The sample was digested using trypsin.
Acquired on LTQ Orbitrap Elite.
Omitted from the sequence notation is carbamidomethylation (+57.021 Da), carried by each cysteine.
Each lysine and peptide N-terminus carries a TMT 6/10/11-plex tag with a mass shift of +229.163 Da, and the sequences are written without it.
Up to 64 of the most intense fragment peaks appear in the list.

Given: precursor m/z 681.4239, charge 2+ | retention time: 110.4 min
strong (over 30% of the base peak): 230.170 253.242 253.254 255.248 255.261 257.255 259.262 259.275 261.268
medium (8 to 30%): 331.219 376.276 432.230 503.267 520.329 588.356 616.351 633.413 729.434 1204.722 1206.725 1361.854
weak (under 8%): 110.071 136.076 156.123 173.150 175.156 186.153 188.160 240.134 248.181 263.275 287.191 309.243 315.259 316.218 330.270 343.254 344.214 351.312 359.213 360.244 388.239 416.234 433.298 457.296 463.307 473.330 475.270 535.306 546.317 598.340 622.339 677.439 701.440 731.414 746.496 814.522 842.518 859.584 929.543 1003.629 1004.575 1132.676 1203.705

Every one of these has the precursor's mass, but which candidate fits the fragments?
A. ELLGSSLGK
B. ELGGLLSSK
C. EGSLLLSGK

Answer: C
The b and y ions that match come to 7 for A, 4 for B and 14 for C.

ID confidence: high
Explained peaks:
- tag ion, 230.170
- b4, 616.351
- b5, 729.434
- b3, 503.267
- y3, 520.329
- a4, 588.356
- y1, 376.276
- y4, 633.413
- a1, 331.219
- y2, 433.298
- b6, 842.518
- b1, 359.213
- a3, 475.270
- a5, 701.440
- y5, 746.496
- b2, 416.234
- b4-H2O, 598.340
- y6, 859.584
- y8, 1003.629
- b7, 929.543
- a2, 388.239
- a6, 814.522